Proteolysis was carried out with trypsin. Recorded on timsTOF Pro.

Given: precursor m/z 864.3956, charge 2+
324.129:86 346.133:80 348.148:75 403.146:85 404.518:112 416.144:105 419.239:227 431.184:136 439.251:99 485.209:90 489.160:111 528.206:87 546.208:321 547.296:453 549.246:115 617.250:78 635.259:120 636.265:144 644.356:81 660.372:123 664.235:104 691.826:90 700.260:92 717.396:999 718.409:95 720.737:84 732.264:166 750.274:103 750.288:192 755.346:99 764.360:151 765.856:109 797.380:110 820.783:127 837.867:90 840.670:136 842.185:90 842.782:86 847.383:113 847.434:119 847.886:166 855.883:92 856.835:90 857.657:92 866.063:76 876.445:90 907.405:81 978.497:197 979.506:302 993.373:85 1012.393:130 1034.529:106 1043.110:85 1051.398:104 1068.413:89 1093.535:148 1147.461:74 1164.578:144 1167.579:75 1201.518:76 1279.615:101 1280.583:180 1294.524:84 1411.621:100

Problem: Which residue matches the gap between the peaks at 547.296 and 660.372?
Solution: For a gap of 113.076, the match is leucine or isoleucine (L/I), with residue mass 113.084.

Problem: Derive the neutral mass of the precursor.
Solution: From (m/z − 1.00728) × 2 we get 1726.777 Da.

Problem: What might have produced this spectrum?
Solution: EAFTDADNFGIQFPR (prob. 99%)

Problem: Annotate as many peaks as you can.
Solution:
- 348.148: b3
- 403.146: internal TDAD
- 419.239: y3
- 431.184: b4-H2O
- 546.208: b5-H2O
- 547.296: y4
- 617.250: b6-H2O
- 635.259: b6
- 660.372: y5
- 717.396: y6
- 732.264: b7-H2O
- 750.288: b7
- 755.346: y13-H2O++
- 764.360: y13++
- 847.434: y7-NH3
- 855.883: precursor-NH3++
- 978.497: y8
- 993.373: b9-H2O
- 1051.398: b10-NH3
- 1068.413: b10
- 1093.535: y9
- 1164.578: y10
- 1279.615: y11

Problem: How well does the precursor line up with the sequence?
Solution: Calculated m/z: 864.4048; error: -10.7 ppm.

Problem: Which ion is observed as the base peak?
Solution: m/z 717.396 is identified as y6, representing the last 6 residues (GIQFPR), charge 1+.

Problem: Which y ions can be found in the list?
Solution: y3, y4, y5, y6, y8, y9, y10, y11 and y13.